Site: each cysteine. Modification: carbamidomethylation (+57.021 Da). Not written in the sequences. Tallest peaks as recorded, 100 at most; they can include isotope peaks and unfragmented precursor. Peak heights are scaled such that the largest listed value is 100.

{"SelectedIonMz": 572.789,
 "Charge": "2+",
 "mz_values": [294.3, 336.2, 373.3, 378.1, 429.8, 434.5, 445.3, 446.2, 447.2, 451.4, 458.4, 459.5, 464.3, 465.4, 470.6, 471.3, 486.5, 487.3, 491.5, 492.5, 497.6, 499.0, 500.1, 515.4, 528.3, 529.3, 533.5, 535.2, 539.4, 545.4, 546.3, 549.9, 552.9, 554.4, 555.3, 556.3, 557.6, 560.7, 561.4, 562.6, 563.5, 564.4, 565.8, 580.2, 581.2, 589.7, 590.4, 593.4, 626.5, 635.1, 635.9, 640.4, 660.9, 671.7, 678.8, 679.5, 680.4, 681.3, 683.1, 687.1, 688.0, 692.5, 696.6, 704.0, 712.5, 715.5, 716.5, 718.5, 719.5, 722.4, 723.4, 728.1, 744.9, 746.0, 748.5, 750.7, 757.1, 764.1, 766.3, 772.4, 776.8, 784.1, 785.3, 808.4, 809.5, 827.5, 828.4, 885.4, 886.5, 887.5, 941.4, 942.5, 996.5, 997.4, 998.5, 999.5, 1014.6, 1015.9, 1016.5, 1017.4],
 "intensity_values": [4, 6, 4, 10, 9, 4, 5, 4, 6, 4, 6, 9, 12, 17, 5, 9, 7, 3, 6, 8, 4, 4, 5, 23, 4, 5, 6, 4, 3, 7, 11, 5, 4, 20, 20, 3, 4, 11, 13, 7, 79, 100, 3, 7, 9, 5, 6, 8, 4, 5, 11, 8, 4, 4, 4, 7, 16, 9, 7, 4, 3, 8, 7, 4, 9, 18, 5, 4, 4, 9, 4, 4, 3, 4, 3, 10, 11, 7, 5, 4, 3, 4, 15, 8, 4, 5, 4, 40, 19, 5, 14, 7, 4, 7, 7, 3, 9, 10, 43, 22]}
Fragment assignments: 464.3 (y4+) | 563.5 (precursor-H2O++) | 593.4 (y5+) | 722.4 (y6+) | 723.4 (y6+ isotope) | 885.4 (y7+) | 886.5 (y7+ isotope) | 941.4 (b7+) | 942.5 (b7+ isotope) | 1016.5 (y8+) | 1017.4 (y8+ isotope)
Putative peptide: KMYEEFLGK
Confidence: 0.99
Other contenders: none
Formula: C53H81N11O15S | Monoisotopic mass: 1143.5634 Da | Backbone bonds with an ion: 6 of 8 | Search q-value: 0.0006 | Stretches of unproven order: F6-L7, G8-K9

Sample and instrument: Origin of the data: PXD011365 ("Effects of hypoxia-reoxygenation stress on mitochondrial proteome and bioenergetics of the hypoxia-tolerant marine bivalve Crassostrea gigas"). The sample was obtained from Magallana gigas. Peptides were produced with trypsin as the protease. Fragment m/z values are accurate only to about 0.5.